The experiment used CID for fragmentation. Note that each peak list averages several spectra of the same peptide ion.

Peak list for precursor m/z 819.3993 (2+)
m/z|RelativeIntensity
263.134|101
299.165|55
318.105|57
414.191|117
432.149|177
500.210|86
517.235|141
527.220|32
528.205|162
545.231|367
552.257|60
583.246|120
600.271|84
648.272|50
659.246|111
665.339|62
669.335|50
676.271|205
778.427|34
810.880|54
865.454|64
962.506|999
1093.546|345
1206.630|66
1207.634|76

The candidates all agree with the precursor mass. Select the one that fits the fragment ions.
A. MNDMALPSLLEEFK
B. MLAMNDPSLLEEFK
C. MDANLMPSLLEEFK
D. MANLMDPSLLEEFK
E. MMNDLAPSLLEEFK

C fits best.

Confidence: confident
Fragment annotation:
m/z 962.506: y(8)
m/z 545.231: b(5)
m/z 1093.546: y(9)
m/z 676.271: b(6)
m/z 432.149: b(4)
m/z 528.205: b(5)-NH3
m/z 517.235: a(5)
m/z 414.191: int. DANL
m/z 659.246: b(6)-NH3
m/z 1207.634: y(10) 13C
m/z 1206.630: y(10)
m/z 865.454: y(7)
m/z 665.339: y(5)
m/z 552.257: y(4)
m/z 318.105: b(3)
m/z 299.165: int. ANL
m/z 810.880: parent-NH3 2+
m/z 669.335: int. PSLLEE
m/z 648.272: a(6)
m/z 778.427: y(6)
m/z 527.220: b(5)-H2O